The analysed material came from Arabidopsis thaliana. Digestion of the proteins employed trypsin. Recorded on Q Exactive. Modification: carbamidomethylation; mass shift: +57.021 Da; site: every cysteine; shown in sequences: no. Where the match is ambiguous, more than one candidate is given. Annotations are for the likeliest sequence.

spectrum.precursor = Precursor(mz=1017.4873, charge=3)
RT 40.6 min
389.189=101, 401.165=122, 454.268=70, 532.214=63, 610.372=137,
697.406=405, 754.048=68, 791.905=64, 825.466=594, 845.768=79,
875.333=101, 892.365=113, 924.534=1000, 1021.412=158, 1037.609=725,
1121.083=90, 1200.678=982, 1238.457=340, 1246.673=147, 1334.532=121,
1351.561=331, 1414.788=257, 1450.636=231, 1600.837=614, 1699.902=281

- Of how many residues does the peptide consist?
  It has 27 residues.

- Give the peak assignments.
  454.27 -> y4; 610.37 -> y5 +R; 697.41 -> y6 +S; 825.47 -> y7 +Q; 924.53 -> y8 +V; 1037.61 -> y9 +I; 1200.68 -> y10 +Y; 1414.79 -> y12 +DV; 1600.84 -> y14 +GE; 1699.90 -> y15 +V; 892.37 -> b8; 1021.41 -> b9 +E; 1238.46 -> b11 +GC; 1351.56 -> b12 +L; 1450.64 -> b13 +V; 791.91 -> y14-18(2+); 1121.08 -> y20-17(2+); 875.33 -> b8-17; 1334.53 -> b12-17

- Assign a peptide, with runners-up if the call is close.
  NFGCAQDVEGCLVGEDVYIVQSRPQPL
Match confidence: near certain

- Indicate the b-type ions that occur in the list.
  b8, b9, b11, b12 and b13.

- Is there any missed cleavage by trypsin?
  None were missed.

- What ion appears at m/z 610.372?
  The peak at m/z 610.372 belongs to y5, i.e. the last 5 residues (RPQPL), charge 1+.